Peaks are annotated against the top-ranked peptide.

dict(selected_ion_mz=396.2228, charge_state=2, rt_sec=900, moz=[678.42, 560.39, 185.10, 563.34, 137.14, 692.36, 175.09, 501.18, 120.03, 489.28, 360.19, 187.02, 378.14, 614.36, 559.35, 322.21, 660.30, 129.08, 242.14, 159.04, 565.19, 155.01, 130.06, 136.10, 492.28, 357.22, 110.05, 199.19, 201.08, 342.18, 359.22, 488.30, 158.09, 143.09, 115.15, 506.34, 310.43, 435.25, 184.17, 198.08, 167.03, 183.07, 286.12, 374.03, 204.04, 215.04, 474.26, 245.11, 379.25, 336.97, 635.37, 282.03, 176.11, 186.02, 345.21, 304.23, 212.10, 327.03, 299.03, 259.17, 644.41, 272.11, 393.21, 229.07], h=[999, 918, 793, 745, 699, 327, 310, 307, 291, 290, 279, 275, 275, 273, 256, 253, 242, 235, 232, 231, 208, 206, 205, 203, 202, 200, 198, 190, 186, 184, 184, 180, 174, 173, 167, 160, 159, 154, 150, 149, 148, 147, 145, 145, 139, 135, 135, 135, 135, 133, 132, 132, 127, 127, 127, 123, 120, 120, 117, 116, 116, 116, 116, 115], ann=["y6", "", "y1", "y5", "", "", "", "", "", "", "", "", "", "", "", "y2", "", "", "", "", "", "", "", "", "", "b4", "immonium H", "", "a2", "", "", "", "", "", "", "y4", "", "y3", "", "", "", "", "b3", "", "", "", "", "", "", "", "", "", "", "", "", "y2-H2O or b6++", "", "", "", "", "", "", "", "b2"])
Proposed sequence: IDGALHR(+10)
How sure: firm
Elemental formula: C27[13C]6H56N8[15N]4O10
Theoretical neutral mass: 790.4325 Da
Precursor error: -1.8 ppm
Share of listed intensity explained: 27%
Backbone bonds with an ion: 6 of 6
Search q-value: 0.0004
Species: Homo sapiens
Precursor neutral mass: 790.431 Da

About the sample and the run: Sample from Homo sapiens. Sample conditions: strain: HEK293 Flp-In T-REx; material: whole cell lysate; medium: SILAC DMEM high glucose with 10% dialyzed FBS; time: 72 h after siRNA transfection; silac mix: TRABD siRNA versus non-targeting siRNA. Proteolysis: trypsin. Instrument: Orbitrap Ascend, HCD. Expect fragment mass errors of up to 0.5 m/z.